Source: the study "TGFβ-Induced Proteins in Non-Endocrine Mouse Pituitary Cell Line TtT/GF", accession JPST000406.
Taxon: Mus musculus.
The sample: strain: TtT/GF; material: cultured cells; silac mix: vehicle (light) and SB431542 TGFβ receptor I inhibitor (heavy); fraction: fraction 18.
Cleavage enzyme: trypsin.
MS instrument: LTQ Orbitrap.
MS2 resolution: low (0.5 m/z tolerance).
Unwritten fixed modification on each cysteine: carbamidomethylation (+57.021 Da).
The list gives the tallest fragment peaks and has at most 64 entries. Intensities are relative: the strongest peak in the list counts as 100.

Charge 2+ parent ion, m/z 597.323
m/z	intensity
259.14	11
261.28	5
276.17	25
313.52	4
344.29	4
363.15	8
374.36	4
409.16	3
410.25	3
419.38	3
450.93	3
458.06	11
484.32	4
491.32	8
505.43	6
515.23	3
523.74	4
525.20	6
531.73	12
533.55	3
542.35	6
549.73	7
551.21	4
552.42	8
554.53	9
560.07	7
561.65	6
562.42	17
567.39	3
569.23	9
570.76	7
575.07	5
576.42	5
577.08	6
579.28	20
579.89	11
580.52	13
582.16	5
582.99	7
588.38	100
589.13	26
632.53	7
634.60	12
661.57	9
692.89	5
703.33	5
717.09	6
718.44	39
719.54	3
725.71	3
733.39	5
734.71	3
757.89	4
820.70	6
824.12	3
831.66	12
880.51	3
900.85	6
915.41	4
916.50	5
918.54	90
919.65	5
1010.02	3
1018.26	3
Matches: {"STSSLRRQMK": "about even"}
Measured neutral mass: 1192.631 Da
Peak annotations: 588.38 = p-H2O++, 918.54 = y7, 718.44 = y5, 589.13 = p-NH3++, 276.17 = b3, 562.42 = y4, 831.66 = y6, 259.14 = b3-NH3, 363.15 = b4, 919.65 = y7 isotope, 916.50 = b8, 719.54 = y5 isotope